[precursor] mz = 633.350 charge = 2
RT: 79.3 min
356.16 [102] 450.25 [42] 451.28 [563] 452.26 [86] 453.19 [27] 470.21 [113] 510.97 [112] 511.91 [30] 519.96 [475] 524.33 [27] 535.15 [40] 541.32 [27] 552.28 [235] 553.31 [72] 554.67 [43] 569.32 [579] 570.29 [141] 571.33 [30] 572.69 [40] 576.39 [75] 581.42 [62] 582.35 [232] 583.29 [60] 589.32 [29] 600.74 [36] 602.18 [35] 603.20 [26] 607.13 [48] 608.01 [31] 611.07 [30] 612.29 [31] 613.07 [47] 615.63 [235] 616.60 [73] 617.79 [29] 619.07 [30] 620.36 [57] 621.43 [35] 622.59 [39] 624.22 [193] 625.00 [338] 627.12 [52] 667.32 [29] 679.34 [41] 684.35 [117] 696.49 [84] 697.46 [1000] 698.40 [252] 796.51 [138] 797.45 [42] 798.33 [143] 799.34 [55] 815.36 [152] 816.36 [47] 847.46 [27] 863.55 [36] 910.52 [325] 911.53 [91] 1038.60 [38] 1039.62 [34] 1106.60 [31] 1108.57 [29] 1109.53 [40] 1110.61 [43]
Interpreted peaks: 451.28: y1, 582.35: y2, 697.46: y3, 796.51: y4, 910.52: y5, 1038.60: y6, 519.96: y6^2, 356.16: b3, 470.21: b4, 569.32: b5, 684.35: b6, 815.36: b7, 679.34: y3-H2O, 510.97: y6-H2O^2, 552.28: b5-NH3, 667.32: b6-NH3, 798.33: b7-NH3, 541.32: a5, 624.22: precursor-H2O^2, 553.31: b5-NH3 M+1, 570.29: b5 M+1, 583.29: y2 M+1, 698.40: y3 M+1, 799.34: b7-NH3 M+1, 816.36: b7 M+1, 911.53: y5 M+1
Best candidate: NLQNVDMK[TMTpro]
Confidence in the match: 99%
Mods: a TMTpro tag on K8
Chemical formula: C47[13C]7H93N13[15N]2O17S
Monoisotopic mass: 1264.6770 Da
Matched intensity: 72%
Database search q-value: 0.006
Taxon: Homo sapiens
Precursor neutral mass: 1264.685 Da

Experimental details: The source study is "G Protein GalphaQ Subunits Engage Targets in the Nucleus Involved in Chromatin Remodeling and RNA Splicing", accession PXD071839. Origin (species): Homo sapiens. The sample: strain: HEK293A; material: cells; extract: streptavidin pulldown of biotinylated proteins; multiplexed conditions: Galphaq(Q209L)-TurboID, Galphaq(wild type)-TurboID, TurboID-CaaX control. Digest: trypsin. Acquisition: CID on Orbitrap Fusion. Expect fragment mass errors of up to 0.5 m/z.